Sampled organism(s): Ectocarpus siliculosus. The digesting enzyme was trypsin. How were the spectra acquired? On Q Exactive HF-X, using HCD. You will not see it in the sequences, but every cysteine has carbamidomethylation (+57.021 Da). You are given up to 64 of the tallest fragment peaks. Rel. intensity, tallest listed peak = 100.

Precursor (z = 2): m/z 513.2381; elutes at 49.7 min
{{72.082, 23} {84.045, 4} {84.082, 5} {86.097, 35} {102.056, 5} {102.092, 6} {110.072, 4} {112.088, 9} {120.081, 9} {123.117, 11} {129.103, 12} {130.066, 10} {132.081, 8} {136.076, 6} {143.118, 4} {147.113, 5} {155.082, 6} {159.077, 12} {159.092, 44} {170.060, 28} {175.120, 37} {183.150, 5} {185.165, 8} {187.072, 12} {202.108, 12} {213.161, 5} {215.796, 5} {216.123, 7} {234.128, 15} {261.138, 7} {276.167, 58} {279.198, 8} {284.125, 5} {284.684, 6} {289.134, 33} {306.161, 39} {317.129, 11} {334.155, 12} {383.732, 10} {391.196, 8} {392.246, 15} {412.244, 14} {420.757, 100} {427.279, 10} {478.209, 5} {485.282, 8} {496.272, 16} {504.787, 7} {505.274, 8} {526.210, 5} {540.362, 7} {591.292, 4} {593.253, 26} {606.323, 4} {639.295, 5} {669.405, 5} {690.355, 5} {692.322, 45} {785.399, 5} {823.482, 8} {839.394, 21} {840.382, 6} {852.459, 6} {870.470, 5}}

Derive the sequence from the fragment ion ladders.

With a charge of 2+, the precursor at m/z 513.2381 amounts to 1024.462 Da as a neutral molecule.

y series (read from the C-terminus; start 19.018, water plus a proton):
y1 175.120: +156.102 = R
y2 276.167: +101.047 = T
y3 391.196: +115.029 = D
y5 593.253: +202.057 = perhaps D + S (order unknown)
y6 692.322: +99.069 = V
y7 839.394: +147.072 = F
Taking the last y ion from MH+ leaves 186.07 = W

Result: WFV<202.057>DTR, incomplete where a mass is shown.

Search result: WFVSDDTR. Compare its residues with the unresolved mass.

202.057 = SD (calculated 202.059)
Peptide mass: 1024.461 Da (calculated).

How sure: confident, 99%
Labelled peaks:
mz,ion
276.17,y2
692.32,y6
159.09,immonium W
306.16,a2
175.12,y1
593.25,y5
72.08,immonium V
839.39,y7
334.16,b2
112.09,immonium R-NH3
120.08,immonium F
391.20,y3
Likely also present: VCEHIPIVLCGNK [z=3] - y1 147.11, y4 478.21, b4 526.21, y5 591.29, b5 639.30